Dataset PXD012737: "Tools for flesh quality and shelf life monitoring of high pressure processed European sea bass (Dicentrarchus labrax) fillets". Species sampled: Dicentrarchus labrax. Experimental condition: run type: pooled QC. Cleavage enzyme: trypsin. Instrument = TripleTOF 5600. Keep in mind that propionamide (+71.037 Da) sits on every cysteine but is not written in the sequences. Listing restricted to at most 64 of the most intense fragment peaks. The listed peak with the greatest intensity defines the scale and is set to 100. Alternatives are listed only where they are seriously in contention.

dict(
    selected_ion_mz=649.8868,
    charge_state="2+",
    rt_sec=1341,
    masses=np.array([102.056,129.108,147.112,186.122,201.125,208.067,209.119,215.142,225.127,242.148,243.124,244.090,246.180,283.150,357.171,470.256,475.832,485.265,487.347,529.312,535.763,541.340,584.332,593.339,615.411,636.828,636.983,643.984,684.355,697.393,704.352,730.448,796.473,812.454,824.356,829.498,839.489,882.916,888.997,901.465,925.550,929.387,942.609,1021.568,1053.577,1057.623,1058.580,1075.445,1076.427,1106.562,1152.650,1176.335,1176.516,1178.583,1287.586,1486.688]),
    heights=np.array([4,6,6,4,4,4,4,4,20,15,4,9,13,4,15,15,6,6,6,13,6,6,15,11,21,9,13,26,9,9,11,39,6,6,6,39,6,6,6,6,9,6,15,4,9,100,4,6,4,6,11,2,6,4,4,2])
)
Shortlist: {"LQDLVDKLQVK": "99%"}
Theoretical neutral mass: 1297.7606 Da | Share of listed intensity explained: 64% | Organism: Dicentrarchus labrax | Precursor neutral mass: 1297.759 Da | Order not fixed by the main ion series: none
Fragment annotation: 1057.623 -> y9 | 730.448 -> y6 | 829.498 -> y7 | 615.411 -> y5 | 225.127 -> b2-17 | 470.256 -> b4 | 242.148 -> b2 | 357.171 -> b3 | 584.332 -> y10-18^2 | 942.609 -> y8 | 246.180 -> y2 | 529.312 -> y9^2 | 593.339 -> y10^2 | 1152.650 -> b10 | 684.355 -> b6 | 244.090 -> int(QD) | 925.550 -> b8 | 1053.577 -> b9 | 147.112 -> y1 | 485.265 -> int(DKLQ) | 812.454 -> b7